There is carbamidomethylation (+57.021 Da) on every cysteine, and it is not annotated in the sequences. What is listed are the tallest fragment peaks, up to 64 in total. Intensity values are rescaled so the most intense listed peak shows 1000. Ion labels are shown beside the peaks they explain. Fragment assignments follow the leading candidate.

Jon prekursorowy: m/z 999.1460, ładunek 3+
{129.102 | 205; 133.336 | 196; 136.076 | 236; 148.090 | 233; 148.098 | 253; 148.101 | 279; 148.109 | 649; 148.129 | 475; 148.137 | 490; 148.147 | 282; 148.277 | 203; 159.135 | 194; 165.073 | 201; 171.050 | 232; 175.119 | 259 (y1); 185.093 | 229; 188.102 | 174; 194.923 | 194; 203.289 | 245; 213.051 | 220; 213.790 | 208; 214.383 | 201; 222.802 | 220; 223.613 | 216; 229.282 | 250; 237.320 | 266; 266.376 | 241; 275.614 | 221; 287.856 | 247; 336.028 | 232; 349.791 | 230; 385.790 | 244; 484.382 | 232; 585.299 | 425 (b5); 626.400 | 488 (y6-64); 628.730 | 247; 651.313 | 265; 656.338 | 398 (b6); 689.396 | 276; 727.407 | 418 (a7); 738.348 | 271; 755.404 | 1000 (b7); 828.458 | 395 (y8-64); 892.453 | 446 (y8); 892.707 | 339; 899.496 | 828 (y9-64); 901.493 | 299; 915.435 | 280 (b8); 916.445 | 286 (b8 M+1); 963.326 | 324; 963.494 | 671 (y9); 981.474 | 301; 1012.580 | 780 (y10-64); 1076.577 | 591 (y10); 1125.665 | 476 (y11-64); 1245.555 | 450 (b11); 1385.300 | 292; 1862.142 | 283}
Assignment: VERAEAVCSQDAM[Oxidation]DDIILASDVVM[Oxidation]VAR
P(correct): 90%
Elemental formula: C122H207N35O46S3; Precursor error: +2.2 ppm; Protein: Pyruvate kinase II (pykA, P21599); Residues: 224-250; Protein's organism: Escherichia coli; Neutral mass: 2994.416 Da; Residues whose order the peaks leave open: V1-E5, S9-D11, A12-I17, S20-A26

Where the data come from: Species of origin: Escherichia coli. E. coli K-12 lysate SEC-fractionated, crosslinked with DSS, pooled, reduced/alkylated, LysC/trypsin digested, SCX and hSAX fractionated; nano-RP C18 50 cm LC, Q Exactive HF (or Fusion Lumos), top10 stepped-HCD, precursors z=3-6. Sample conditions: material: Fanconi anaemia monoubiquitin ligase complex; extract: SCX fractionation; fraction: SCX 25 to 28. Digestion was done with trypsin.